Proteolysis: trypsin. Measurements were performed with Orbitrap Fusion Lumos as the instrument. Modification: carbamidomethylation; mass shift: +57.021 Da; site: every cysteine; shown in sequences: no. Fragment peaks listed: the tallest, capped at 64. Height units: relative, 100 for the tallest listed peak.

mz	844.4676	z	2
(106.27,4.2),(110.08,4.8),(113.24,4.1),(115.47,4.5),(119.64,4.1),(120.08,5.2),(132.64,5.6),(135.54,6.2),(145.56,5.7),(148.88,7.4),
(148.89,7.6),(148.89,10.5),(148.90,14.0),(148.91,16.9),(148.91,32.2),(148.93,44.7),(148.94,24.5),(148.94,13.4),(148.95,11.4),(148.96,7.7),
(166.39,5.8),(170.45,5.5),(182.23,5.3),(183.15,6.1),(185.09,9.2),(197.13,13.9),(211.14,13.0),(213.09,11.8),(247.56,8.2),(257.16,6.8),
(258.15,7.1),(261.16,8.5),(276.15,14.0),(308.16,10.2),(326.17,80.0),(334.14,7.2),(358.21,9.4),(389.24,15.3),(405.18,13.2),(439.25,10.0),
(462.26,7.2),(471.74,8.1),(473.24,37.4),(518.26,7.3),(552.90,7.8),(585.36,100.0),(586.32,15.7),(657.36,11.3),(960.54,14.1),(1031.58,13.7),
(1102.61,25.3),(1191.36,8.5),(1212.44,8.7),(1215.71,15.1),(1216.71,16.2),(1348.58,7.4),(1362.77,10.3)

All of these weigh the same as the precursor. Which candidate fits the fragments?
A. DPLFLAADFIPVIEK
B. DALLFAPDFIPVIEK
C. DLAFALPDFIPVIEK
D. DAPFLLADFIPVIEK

A

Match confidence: 99%
Assigned peaks: 120.08 = imm(F) | 183.15 = int. PL-CO | 185.09 = a2 | 197.13 = int. PV | 211.14 = int. PL | 213.09 = b2 | 258.15 = y2-H2O | 261.16 = int. LF | 276.15 = y2 | 308.16 = b3-H2O | 326.17 = b3 | 334.14 = int. ADF | 358.21 = int. PLF | 389.24 = y3 | 405.18 = int. AADF | 439.25 = int. PVIE | 473.24 = b4 | 585.36 = y5 | 586.32 = b5 | 657.36 = b6 | 960.54 = y8 | 1031.58 = y9 | 1102.61 = y10 | 1215.71 = y11 | 1216.71 = y11 isotope | 1362.77 = y12